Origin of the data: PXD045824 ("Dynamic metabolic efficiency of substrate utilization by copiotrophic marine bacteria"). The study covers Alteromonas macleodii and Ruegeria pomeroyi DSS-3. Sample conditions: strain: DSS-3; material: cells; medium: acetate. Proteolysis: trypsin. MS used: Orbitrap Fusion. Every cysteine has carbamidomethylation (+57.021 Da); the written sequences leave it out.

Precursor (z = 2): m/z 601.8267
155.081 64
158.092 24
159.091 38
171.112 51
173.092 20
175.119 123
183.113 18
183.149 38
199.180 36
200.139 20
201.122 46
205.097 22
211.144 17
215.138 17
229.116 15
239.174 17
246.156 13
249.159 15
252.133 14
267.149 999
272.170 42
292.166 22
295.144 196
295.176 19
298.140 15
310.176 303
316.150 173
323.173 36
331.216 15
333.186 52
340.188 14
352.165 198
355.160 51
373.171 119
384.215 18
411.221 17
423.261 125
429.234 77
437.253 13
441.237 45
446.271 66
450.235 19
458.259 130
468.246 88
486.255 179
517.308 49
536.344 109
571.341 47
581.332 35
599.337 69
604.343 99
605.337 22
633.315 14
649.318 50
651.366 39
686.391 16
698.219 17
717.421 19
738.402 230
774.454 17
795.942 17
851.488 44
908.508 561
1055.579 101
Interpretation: FFGISDLIYK
Certainty: 99%
Modified residues: none | Monoisotopic mass: 1201.6383 Da | Mass error: +0.4 ppm | Intensity explained: 67% | Protein: Thiol:disulfide interchange protein, DsbA family (SPO3446, Q5LMW6) | Position in protein: 124-133 | Measured neutral mass: 1201.639 Da
Marked peaks: y2 (310.176) | y3 (423.261) | y4 (536.344) | y5 (651.366) | y6 (738.402) | y7 (851.488) | y8 (908.508) | y9 (1055.579) | b2 (295.144) | b3 (352.165) | y2-H2O (292.166) | a2 (267.149) | int(GI) (171.112) | int(IS-H2O) (183.113) | int(IS) (201.122) | int(FG) (205.097) | int(DL) (229.116) | int(ISD-H2O) (298.140) | int(ISD) (316.150) | int(GISD) (373.171) | int(ISDL) (429.234)